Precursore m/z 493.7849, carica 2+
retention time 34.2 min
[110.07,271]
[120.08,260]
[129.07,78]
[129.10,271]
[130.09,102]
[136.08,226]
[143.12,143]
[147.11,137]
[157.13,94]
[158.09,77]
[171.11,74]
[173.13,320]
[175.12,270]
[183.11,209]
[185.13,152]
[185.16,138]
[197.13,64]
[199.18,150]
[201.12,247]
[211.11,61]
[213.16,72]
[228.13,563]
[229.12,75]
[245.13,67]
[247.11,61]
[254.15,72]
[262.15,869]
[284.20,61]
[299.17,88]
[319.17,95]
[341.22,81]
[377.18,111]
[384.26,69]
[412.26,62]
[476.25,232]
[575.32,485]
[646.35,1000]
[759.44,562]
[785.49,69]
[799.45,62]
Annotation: 175.12 y1, 262.15 y2, 377.18 y3, 476.25 y4, 575.32 y5, 646.35 y6, 759.44 y7, 129.07 b2, 228.13 b3, 341.22 b4, 412.26 b5, 158.09 y1-NH3, 245.13 y2-NH3, 384.26 a5, 143.12 int(AV-CO), 157.13 int(LA-CO), 171.11 int(AV), 185.13 int(LA), 185.16 int(VL-CO), 213.16 int(VL), 284.20 int(VLA)
Peptide call: AGVLAVVDSR
Chance of being right: 99%
Mods: none; Matched intensity: 65%; Bonds covered: 8 of 9; Order not fixed by the main ion series: A1-G2

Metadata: The sample derives from Triticum aestivum. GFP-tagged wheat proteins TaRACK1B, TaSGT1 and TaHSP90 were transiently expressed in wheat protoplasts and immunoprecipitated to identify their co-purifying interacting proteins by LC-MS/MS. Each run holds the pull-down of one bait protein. enzyme=trypsin. Fragmentation by HCD.